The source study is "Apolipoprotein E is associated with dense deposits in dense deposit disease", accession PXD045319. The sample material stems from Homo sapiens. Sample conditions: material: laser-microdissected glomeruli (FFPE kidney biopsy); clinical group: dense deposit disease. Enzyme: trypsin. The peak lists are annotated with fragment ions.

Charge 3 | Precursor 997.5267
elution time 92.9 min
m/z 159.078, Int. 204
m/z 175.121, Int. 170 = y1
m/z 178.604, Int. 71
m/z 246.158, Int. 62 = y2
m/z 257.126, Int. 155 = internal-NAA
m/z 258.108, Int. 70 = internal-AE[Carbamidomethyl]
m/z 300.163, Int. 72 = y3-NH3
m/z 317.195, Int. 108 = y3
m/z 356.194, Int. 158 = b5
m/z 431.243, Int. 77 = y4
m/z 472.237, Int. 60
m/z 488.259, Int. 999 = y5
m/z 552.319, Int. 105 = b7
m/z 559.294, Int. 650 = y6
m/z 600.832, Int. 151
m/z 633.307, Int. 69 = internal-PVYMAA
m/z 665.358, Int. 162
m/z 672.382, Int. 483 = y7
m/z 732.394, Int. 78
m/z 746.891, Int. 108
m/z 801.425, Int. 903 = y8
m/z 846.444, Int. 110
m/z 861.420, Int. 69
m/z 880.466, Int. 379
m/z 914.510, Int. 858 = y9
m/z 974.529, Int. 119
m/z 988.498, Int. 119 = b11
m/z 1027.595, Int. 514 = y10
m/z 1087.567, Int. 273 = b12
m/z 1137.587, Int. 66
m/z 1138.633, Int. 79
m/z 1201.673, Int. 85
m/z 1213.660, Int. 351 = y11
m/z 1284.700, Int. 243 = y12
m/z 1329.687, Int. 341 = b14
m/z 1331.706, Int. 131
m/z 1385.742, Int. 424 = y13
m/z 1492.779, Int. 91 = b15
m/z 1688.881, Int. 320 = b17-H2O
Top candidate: VGAGAPVYMAAVLEYLTAE[Carbamidomethyl]ILELAGNAAR, probability 0.90
Calculated mass: 2989.5583 Da
Mass error: -0.0 ppm
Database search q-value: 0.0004